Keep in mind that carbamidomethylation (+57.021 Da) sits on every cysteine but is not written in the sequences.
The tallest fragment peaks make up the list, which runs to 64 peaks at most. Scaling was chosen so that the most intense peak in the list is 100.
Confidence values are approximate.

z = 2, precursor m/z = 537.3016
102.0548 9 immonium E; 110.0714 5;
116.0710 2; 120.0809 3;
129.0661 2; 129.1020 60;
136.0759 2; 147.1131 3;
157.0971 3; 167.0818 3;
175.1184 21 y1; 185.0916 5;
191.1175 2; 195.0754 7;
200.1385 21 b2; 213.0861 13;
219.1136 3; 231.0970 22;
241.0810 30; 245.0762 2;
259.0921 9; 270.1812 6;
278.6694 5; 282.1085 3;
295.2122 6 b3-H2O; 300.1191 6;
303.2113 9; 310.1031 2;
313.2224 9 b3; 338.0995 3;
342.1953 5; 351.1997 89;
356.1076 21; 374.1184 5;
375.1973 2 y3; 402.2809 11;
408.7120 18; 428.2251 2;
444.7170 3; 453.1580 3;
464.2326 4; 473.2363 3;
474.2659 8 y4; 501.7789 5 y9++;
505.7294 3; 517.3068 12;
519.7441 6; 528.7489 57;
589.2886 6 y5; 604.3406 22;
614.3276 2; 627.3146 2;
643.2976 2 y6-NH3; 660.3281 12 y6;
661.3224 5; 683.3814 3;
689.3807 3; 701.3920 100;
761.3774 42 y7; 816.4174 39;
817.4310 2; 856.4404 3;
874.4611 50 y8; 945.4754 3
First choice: AKLTADVAER
Reliability: 0.99
Elemental formula: C45H80N14O16
Calculated monoisotopic mass: 1072.5877 Da
Error: +0.9 ppm
Explained intensity: 23%
Measured neutral mass: 1072.589 Da

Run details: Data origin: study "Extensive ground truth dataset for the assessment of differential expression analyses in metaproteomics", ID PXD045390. Proteins were cut into peptides with trypsin. Instrument: Orbitrap Exploris 480, HCD.